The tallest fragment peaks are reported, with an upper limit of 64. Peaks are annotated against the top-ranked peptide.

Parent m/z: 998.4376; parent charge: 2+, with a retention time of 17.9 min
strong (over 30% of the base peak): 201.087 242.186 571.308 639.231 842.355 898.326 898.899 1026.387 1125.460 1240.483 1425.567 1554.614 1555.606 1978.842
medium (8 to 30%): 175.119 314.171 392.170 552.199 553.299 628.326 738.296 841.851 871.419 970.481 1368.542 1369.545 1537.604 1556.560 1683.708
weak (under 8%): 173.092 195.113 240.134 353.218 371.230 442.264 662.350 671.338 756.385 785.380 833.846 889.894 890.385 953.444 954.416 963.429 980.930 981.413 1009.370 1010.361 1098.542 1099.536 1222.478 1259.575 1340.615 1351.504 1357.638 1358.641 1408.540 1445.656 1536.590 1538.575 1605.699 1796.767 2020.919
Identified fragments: 175.119 y1 +R, 392.170 y3 +GC[+57.0215], 552.199 y4 +C[+57.0215], 639.231 y5 +S, 738.296 y6 +V, 898.326 y7 +C[+57.0215], 1026.387 y8 +Q, 1125.460 y9 +V, 1240.483 y10 +D, 1368.542 y11 +Q, 1425.567 y12 +G, 1554.614 y13 +E, 841.851 y14^2+ +K, 201.087 b2 +AE, 314.171 b3 +L, 442.264 b4 +K, 571.308 b5 +E, 628.326 b6 +G, 756.385 b7 +Q, 871.419 b8 +D, 970.481 b9 +V, 1098.542 b10 +Q, 1357.638 b12 +C[+57.0215]V, 1009.370 y8-17, 1222.478 y10-18, 1351.504 y11-17, 1408.540 y12-17, 1536.590 y13-18, 889.894 y15-17^2+, 954.416 y16-17^2+, 553.299 b5-18, 953.444 b9-17, 1340.615 b12-17, 173.092 a2, 242.186 LK internal, 353.218 ELK-18 internal, 371.230 ELK internal, 1358.641 b12 isotope, 1369.545 y11 isotope
Candidate peptides:
- AELKEGQDVQC[+57.0215]VSC[+57.0215]GC[+57.0215]R (99%)
Molecular formula: C77H130N26O30S3
Precursor error: -0.1 ppm
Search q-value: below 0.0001
Source protein: Cell cycle control protein cwf14 (SMACR_08852, A0A8S9A0I0)
Taxon: Sordaria macrospora
Neutral mass: 1994.861 Da
Residues whose order the peaks leave open: A1-E2, G15-C16

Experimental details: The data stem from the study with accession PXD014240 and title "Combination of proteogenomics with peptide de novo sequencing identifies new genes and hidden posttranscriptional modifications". The sample derives from Sordaria macrospora. Experimental condition: strain: R19027 (wild type); genotype: wild type; genome: PRJNA391581; material: mycelium; time: 7 days; medium: BMM liquid medium; method: trypsin digestion, pH 8. Protease for the digest: trypsin.